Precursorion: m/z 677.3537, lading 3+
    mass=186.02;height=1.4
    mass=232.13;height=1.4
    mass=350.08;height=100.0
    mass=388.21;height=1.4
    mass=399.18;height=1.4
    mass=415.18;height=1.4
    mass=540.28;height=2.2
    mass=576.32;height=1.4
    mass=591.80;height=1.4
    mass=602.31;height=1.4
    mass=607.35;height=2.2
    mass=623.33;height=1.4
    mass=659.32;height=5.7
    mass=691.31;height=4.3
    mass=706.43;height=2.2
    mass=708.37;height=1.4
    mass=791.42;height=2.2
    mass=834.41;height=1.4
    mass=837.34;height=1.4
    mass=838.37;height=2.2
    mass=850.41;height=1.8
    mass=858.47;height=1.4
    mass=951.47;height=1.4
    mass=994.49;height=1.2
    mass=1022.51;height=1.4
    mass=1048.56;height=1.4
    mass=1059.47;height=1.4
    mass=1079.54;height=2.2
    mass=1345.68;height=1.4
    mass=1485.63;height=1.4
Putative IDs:
  HAITIAVSSQALFNMVDGR: 90%
Modifications: none
Chemical formula: C88H144N26O27S
Monoisotopic mass: 2029.0415 Da
Error: -1.1 ppm
Share of listed intensity explained: 10%
Backbone bonds with an ion: 6 of 18
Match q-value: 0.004
Peak assignments:
691.31,y6
838.37,y7
951.47,y8
1022.51,y9
607.35,b6
706.43,b7
540.28,b11 2+

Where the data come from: Species: Sus scrofa domesticus. Peptides were generated by digestion with trypsin. MS used: TripleTOF 5600.